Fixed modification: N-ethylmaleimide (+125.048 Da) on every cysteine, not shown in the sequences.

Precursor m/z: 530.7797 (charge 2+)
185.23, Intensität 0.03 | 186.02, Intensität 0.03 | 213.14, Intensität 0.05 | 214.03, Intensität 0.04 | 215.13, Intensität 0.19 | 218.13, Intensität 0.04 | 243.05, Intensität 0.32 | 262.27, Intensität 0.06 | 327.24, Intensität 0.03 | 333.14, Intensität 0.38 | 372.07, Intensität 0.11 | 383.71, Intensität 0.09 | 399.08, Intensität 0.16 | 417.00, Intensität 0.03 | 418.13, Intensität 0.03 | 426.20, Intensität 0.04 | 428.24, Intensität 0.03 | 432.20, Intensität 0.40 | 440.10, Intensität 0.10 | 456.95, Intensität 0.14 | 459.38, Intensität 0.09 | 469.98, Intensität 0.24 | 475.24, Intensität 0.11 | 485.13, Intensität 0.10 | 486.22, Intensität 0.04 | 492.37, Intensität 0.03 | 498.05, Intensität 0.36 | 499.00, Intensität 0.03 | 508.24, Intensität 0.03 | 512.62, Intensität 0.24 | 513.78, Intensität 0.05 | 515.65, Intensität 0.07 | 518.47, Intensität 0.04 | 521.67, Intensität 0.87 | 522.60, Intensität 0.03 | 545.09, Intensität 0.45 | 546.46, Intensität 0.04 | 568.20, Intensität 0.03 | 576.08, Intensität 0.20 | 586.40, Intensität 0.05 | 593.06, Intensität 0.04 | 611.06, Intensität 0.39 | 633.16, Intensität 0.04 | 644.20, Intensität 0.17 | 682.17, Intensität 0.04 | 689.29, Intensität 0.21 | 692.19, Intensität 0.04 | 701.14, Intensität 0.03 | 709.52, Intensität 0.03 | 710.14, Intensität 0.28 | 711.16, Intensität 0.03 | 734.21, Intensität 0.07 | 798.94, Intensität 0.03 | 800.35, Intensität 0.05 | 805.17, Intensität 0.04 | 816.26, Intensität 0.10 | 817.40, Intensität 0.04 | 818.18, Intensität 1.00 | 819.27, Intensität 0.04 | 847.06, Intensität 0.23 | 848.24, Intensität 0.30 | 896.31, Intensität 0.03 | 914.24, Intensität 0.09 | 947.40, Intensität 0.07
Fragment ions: 475.24 -> y4 | 576.08 -> y5 +T | 689.29 -> y6 +L | 818.18 -> y7 +E | 947.40 -> y8 +E | 243.05 -> b2 +LE | 372.07 -> b3 +E | 485.13 -> b4 +L | 586.40 -> b5 +T | 914.24 -> b8 +NVD | 800.35 -> y7-H2O | 568.20 -> b5-H2O | 682.17 -> b6-H2O | 896.31 -> b8-H2O | 215.13 -> a2 | 521.67 -> p-H2O++ | 486.22 -> b4 13C | 819.27 -> y7 13C
Peptide matches:
  LEELTNVDK (prob. 0.99)
PTMs: none
Calculated mass: 1059.5448 Da
Precursor mass error: +0.0 ppm
Explained intensity: 40%
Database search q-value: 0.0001
Order not shown by the fragments: N6-D8

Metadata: Protease: trypsin. Mass spectrometer Orbitrap Fusion Lumos, fragmentation CID. Fragment m/z values are accurate only to about 0.5.